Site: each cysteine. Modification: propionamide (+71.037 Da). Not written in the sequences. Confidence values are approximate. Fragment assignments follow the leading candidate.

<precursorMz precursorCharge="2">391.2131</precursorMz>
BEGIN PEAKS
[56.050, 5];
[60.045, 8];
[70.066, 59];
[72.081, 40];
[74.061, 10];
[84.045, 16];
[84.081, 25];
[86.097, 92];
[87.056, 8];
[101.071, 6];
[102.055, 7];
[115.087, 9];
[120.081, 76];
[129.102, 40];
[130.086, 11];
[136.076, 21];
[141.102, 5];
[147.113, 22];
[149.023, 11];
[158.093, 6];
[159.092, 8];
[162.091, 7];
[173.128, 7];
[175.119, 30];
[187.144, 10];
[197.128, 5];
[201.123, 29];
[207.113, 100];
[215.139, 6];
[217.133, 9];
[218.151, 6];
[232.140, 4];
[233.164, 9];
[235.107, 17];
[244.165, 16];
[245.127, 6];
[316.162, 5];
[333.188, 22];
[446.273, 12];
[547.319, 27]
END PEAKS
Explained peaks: y1 (175.119), y2 (232.140), y3 (333.188), y4 (446.273), y5 (547.319), b2 (235.107), y1-NH3 (158.093), y3-NH3 (316.162), a1 (60.045), a2 (207.113), TL-CO internal (187.144), TL-H2O internal (197.128), TL internal (215.139), immonium T (74.061), immonium L/I (86.097), immonium F (120.081)
Interpretation: SFTLTGR
P(correct): 99%
Elemental formula: C34H56N10O11 | Precursor error: -1.7 ppm | Matched intensity: 53% | Backbone bonds with an ion: 5 of 6 | Protein: Uncharacterized protein (PANT1444_LOCUS9514, A0A7S0EJT5) | Location: 1188-1194

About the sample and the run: Experimental condition: method: Q Exactive HF. Proteolysis: trypsin. Dissociation method: HCD.